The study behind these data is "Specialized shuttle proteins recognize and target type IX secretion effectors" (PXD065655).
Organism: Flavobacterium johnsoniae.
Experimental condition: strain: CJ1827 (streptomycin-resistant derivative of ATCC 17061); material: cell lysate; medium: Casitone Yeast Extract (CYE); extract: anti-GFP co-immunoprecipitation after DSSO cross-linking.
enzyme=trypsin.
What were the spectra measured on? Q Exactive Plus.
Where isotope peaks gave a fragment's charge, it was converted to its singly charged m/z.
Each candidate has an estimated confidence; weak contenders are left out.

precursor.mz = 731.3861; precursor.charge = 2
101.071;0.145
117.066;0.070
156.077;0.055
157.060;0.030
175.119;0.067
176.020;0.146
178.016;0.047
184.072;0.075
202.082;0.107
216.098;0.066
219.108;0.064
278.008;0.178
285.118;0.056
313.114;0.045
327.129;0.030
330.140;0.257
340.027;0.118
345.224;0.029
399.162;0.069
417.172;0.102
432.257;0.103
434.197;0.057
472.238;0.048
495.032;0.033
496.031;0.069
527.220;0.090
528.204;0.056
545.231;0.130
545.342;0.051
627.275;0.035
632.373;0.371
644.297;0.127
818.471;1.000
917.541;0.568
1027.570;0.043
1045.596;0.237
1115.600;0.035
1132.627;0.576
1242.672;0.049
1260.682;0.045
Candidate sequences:
#1 (cam)-SGQSQVSVSLSGIR [65%]
What each peak is: {"101.071": "imm Q", "117.066": "a1", "175.119": "y1", "184.072": "b2-H2O", "202.082": "b2", "216.098": "int(QS)", "313.114": "b3-NH3", "330.140": "b3", "345.224": "y3", "399.162": "b4-H2O", "417.172": "b4", "432.257": "y4", "527.220": "b5-H2O", "528.204": "b5-NH3", "545.231": "b5", "545.342": "y5", "627.275": "b6-NH3", "632.373": "y6", "644.297": "b6", "818.471": "y8", "917.541": "y9", "1045.596": "y10", "1115.600": "y11-NH3", "1132.627": "y11", "1242.672": "y12-H2O", "1260.682": "y12"}